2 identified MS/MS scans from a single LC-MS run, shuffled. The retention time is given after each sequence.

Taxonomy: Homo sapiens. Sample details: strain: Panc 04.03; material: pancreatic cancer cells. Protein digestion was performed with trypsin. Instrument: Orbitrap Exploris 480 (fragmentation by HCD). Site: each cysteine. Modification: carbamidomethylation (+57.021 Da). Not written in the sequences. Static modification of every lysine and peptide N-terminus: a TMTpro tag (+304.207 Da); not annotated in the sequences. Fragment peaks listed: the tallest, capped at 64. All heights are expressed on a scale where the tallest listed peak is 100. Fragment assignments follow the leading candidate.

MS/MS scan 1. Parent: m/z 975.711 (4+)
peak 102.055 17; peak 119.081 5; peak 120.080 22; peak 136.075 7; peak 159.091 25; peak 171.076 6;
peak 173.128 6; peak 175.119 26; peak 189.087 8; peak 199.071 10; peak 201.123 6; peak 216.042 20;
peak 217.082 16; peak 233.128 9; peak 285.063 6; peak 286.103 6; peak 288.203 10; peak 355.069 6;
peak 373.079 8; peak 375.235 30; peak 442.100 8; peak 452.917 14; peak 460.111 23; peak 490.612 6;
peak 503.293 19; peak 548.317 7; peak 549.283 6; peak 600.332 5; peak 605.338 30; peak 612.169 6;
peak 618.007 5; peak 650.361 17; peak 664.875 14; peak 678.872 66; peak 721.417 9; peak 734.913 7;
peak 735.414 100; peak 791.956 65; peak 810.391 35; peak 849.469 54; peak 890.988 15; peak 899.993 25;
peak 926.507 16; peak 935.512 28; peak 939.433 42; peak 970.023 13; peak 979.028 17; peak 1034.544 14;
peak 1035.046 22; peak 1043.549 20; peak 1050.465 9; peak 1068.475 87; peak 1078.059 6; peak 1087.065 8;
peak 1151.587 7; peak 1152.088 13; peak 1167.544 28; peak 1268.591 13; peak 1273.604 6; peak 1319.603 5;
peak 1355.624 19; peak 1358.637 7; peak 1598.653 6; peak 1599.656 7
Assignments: 735.414 -> b7++, 1068.475 -> y8+, 678.872 -> b6++, 791.956 -> b8++, 849.469 -> b9++, 939.433 -> y7+, 810.391 -> y6+, 375.235 -> y3+, 605.338 -> b5++, 1167.544 -> y9+, 935.512 -> b11++, 175.119 -> y1+, 899.993 -> b10++, 460.111 -> SEY[Phospho] internal, 120.080 -> imm. F, 1035.046 -> b13-H2O++ 13C, 216.042 -> imm. Y(ph), 1043.549 -> b13++, 503.293 -> y4+, 1355.624 -> y11+, 102.055 -> imm. E, 650.361 -> y5+, 979.028 -> b12++, 217.082 -> DT internal, 926.507 -> b11-H2O++, 890.988 -> b10-H2O++, 1034.544 -> b13-H2O++, 1268.591 -> y10+, 1152.088 -> b15++ 13C, 970.023 -> b12-H2O++, 288.203 -> y2+, 199.071 -> DT-H2O internal, 1050.465 -> y8-H2O+, 373.079 -> EY[Phospho] internal, 189.087 -> ST internal, 442.100 -> SEY[Phospho]-H2O internal, 1087.065 -> b14++, 548.317 -> b4++, 1151.587 -> b15++, 1358.637 -> b18-NH3++, 136.075 -> imm. Y, 1599.656 -> y12+ 13C, 549.283 -> b2+, 1078.059 -> b14-H2O++, 173.128 -> TV-CO internal, 355.069 -> EY[Phospho]-H2O internal, 201.123 -> TV internal, 1598.653 -> y12+, 171.076 -> ST-H2O internal
Best candidate: EDKNNFLIDTASESEY[Phospho]STVEECFQSLR
Probability: 99%
RT: 127.1 min

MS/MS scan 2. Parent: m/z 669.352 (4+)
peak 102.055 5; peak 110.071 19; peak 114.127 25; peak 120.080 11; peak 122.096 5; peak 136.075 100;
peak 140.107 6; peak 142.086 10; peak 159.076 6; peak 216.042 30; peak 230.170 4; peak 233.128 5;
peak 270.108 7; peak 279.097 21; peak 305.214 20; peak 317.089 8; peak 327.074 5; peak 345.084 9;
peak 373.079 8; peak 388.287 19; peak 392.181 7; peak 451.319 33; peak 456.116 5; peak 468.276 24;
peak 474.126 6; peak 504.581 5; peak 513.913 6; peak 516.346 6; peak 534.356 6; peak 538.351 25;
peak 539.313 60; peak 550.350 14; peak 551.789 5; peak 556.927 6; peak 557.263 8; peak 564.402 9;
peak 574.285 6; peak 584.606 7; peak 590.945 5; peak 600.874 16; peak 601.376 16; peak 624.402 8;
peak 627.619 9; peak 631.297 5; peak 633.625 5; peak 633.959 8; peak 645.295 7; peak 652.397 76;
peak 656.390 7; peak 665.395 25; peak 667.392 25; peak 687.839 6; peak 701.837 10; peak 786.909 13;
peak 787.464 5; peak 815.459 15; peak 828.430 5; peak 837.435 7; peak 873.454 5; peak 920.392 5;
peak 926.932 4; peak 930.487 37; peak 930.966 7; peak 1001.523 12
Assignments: 136.075 -> imm. Y, 652.397 -> b3+, 539.313 -> b2+, 930.487 -> b5+, 451.319 -> y1+, 216.042 -> imm. Y(ph), 665.395 -> y6++, 538.351 -> y2+, 667.392 -> y3+, 468.276 -> b1+, 279.097 -> YD internal, 305.214 -> tag ion, 601.376 -> y5++ 13C, 600.874 -> y5++, 815.459 -> b4+, 550.350 -> y4++, 786.909 -> y7++, 1001.523 -> b6+, 345.084 -> TY[Phospho] internal, 317.089 -> TY[Phospho]-CO internal, 624.402 -> a3+, 373.079 -> Y[Phospho]E internal, 837.435 -> y8++, 392.181 -> LYD internal, 656.390 -> y6-H2O++, 474.126 -> TY[Phospho]E internal, 516.346 -> TK-H2O internal, 534.356 -> TK internal, 102.055 -> imm. E, 456.116 -> TY[Phospho]E-H2O internal, 828.430 -> y8-H2O++, 787.464 -> a4+, 327.074 -> TY[Phospho]-H2O internal
Best candidate: YALYDATY[Phospho]ETKESK
Probability: 99%
RT: 85.6 min